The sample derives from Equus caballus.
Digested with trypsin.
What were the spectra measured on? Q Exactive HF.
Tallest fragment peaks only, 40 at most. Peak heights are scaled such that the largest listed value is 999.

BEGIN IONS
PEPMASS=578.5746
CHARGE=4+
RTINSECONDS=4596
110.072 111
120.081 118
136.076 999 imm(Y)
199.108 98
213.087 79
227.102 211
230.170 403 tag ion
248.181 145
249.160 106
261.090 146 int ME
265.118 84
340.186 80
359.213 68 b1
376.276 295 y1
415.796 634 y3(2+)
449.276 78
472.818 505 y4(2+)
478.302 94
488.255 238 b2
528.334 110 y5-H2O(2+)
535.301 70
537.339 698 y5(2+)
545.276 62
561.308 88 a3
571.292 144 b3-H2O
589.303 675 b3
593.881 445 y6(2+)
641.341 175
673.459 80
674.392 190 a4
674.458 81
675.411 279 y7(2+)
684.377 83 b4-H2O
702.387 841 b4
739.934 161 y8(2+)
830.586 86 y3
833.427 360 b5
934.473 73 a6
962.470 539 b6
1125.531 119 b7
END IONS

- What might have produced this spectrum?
  [TMT6plex]-EETLMEYLENPK[TMT6plex]K[TMT6plex]
Match probability: 99%
Lower-ranked matches: none in contention